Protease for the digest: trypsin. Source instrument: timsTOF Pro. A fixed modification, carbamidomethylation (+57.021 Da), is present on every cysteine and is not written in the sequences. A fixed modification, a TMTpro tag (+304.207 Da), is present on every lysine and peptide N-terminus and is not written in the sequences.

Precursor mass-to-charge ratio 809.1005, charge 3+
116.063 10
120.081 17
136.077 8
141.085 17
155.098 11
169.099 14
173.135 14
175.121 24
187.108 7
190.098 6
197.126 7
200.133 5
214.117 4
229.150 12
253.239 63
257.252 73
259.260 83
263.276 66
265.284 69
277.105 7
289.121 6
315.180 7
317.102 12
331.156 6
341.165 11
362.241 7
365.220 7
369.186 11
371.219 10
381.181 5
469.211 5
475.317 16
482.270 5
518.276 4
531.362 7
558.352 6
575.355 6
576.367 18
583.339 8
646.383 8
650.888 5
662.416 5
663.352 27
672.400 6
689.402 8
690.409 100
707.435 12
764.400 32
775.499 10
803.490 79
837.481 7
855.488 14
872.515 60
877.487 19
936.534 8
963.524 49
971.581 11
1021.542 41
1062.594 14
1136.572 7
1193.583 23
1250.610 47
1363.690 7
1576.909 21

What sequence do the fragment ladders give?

Taking the precursor at m/z 809.1005 with its charge of 3+, we get a neutral mass of 2424.280 Da.

Here is the y series, read from the C-terminus and starting from water plus a proton (19.018):
y1 175.121: +156.103 = R
y 663.352: +488.231 = an open gap
y 764.400: +101.048 = T
y 877.487: +113.087 = L/I
y 1021.542: +144.055 = a gap that may be G + S (this step gives no order)
y 1136.572: +115.030 = D
y 1193.583: +57.011 = G
y 1250.610: +57.027 = G
y 1363.690: +113.080 = L/I
From the last y ion to the whole peptide (MH+): 1061.60 = an open gap

b series, N-terminal residue first, counted from a proton (1.007):
b1 362.241: +361.234 = G with the terminal +304.21
b2 475.317: +113.076 = L/I
b3 576.367: +101.050 = T
b4 690.409: +114.042 = N
b5 803.490: +113.081 = L/I
b6 963.524: +160.034 = C(+57.02)
b7 1062.594: +99.070 = V

Putting the steps together: GLTNLCVLGGD{144.055}LT{488.231}R. This is not a full sequence. L = Leu or Ile.

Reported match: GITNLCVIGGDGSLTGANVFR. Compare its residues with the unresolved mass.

GS accounts for the 144.055 gap (calc. 144.053).
GANVF accounts for the 488.231 gap (calc. 488.238).
Whole peptide: calculated 2424.276 Da, measured 2424.280.

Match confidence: 99%
What each peak is: Imm-F = 120.081, y1 = 175.121, int NV = 214.117, b1 = 362.241, b2 = 475.317, y4-17 = 518.276, b3-18 = 558.352, b3 = 576.367, a4 = 662.416, y6 = 663.352, b4-18 = 672.400, b4 = 690.409, y7 = 764.400, a5 = 775.499, b5 = 803.490, y8 = 877.487, b6 = 963.524, y10 = 1021.542, b7 = 1062.594, y11 = 1136.572, y12 = 1193.583, y13 = 1250.610, y14 = 1363.690